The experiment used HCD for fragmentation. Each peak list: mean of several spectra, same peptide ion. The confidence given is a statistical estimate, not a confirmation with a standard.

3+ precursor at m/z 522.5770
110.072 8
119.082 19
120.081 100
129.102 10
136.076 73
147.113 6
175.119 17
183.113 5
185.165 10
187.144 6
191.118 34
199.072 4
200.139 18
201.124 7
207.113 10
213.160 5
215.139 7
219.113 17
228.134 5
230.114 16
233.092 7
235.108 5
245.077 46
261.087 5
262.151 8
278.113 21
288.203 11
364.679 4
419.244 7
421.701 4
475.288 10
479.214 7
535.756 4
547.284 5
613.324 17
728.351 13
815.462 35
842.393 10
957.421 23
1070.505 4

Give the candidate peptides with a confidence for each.
* FAYNIN(deam)NN(deam)GHMLR (almost certain, 98%)

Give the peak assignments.
175.119,y1
288.203,y2
419.244,y3
613.324,y5
728.351,y6
364.679,y6++
842.393,y7
421.701,y7++
957.421,y8
479.214,y8++
1070.505,y9
535.756,y9++
219.113,b2
191.118,a2
200.139,NI-CO internal
207.113,AY-CO internal
228.134,NI internal
235.108,AY internal
278.113,YN internal
110.072,imm(H)
120.081,imm(F)
136.076,imm(Y)

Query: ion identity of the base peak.
m/z 120.081 is identified as imm(F), representing the immonium ion of phenylalanine.

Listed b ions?
b2.